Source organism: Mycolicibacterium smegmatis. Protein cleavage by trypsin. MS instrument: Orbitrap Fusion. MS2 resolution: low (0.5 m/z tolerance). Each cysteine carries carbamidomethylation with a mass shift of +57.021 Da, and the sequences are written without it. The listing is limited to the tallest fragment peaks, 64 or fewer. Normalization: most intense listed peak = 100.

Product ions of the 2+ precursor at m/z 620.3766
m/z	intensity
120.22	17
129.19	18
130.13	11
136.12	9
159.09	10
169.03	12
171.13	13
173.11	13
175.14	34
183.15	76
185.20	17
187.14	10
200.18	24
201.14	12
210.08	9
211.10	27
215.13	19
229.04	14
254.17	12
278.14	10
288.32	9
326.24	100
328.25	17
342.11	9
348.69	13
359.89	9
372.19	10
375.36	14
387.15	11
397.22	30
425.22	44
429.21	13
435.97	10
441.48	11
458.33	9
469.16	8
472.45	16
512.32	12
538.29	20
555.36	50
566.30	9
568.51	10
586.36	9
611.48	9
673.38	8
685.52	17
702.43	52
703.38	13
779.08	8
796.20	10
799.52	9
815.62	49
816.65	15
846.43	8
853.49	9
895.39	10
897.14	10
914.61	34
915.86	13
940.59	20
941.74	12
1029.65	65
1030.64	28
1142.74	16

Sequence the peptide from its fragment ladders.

Precursor m/z 620.3766 at 2+ works out to 1238.739 Da neutral mass.

For the y series, read from the C-terminus and start from water plus a proton (19.018):
y1 175.14: +156.12 = R
y ion 458.33: +283.19 = tentatively P + W, order unknown
y ion 555.36: +97.03 = P
y ion 702.43: +147.07 = F
y ion 815.62: +113.19 = L/I
y ion 914.61: +98.99 = V
y ion 1029.65: +115.04 = D
y ion 1142.74: +113.09 = L/I
Last y ion to whole peptide (MH+): 97.01 = P

b series, N-terminal residue first, counted from a proton (1.007):
b2 211.10: +210.09 = tentatively L/I + P, order unknown
b3 326.24: +115.14 = D
b4 425.22: +98.98 = V
b5 538.29: +113.07 = L/I

So far the sequence reads PLDVLFP(283.19 Da)R, with masses in place of the unread parts. L is written for L/I.

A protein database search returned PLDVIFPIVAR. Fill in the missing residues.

283.19 Da is IVA, whose residues add up to 283.190.
Calculated mass 1238.739 Da; observed 1238.739 Da.

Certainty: 0.99
Annotation:
175.14: y1
458.33: y4
555.36: y5
702.43: y6
815.62: y7
914.61: y8
1029.65: y9
1142.74: y10
211.10: b2
326.24: b3
425.22: b4
538.29: b5
328.25: y3-NH3
183.15: a2
397.22: a4
685.52: b6 or y6-NH3
611.48: p-H2O^2+
120.22: imm. F
703.38: y6 isotope
816.65: y7 isotope
1030.64: y9 isotope